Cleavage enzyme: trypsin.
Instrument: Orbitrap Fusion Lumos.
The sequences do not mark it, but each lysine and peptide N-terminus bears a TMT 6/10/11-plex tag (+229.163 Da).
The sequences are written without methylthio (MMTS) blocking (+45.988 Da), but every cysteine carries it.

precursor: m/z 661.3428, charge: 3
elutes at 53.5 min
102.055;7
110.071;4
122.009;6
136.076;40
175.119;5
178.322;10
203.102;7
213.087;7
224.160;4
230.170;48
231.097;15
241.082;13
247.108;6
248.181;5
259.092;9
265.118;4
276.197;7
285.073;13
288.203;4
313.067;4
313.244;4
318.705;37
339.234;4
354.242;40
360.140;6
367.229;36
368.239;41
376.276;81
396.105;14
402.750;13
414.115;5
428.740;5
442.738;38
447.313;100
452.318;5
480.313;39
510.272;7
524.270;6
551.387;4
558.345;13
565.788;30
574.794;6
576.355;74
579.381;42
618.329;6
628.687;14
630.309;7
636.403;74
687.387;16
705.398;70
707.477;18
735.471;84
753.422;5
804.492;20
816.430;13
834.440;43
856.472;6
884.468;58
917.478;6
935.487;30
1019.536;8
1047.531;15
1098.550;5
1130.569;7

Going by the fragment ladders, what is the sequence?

The precursor appears at m/z 661.3428 with charge 3+; its neutral mass is 1981.007 Da.

Reading from the C-terminal end, the y series starts at water plus a proton (19.018):
y1 376.276: +357.258 = K(+229.16)
y2 447.313: +71.037 = A
y3 576.355: +129.042 = E
y4 705.398: +129.043 = E
y5 834.440: +129.042 = E
y6 935.487: +101.047 = T
y7 1098.550: +163.063 = Y
MH+ minus the last y ion: 883.46 = a gap, left open

b ions in order from the N-terminus, measured from a proton (1.007):
b1 367.229: +366.222 = H with the terminal +229.16
b2 480.313: +113.084 = L/I
b3 579.381: +99.068 = V
b4 636.403: +57.022 = G
b5 735.471: +99.068 = V
b6 884.468: +148.997 = C(+45.99)
b7 1047.531: +163.063 = Y

Match: HLVGVCYTEEEAK, calculated mass 1981.005 Da. These steps cannot tell L from I.

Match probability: 0.99
Assignments: 102.055 imm. E, 110.071 imm. H, 136.076 imm. Y, 203.102 internal TE-CO, 213.087 internal TE-H2O, 224.160 y2++, 230.170 tag ion, 231.097 internal TE, 241.082 internal EE-H2O, 247.108 internal YT-H2O, 259.092 internal EE, 265.118 internal YT, 285.073 internal CY-CO, 313.067 internal CY, 318.705 b4++, 339.234 a1+, 360.140 internal TEE, 367.229 b1+, 368.239 b5++, 376.276 y1+, 396.105 internal CYT-H2O, 414.115 internal CYT, 442.738 b6++, 447.313 y2+, 452.318 a2+, 480.313 b2+, 524.270 b7++, 551.387 a3+, 558.345 y3-H2O+, 565.788 b8-H2O++, 574.794 b8++, 576.355 y3+, 579.381 b3+, 630.309 b9-H2O++, 636.403 b4+, 687.387 y4-H2O+, 705.398 y4+, 707.477 a5+, 735.471 b5+, 816.430 y5-H2O+, 834.440 y5+, 856.472 a6+, 884.468 b6+, 917.478 y6-H2O+, 935.487 y6+, 1019.536 a7+, 1047.531 b7+, 1098.550 y7+, 1130.569 b8-H2O+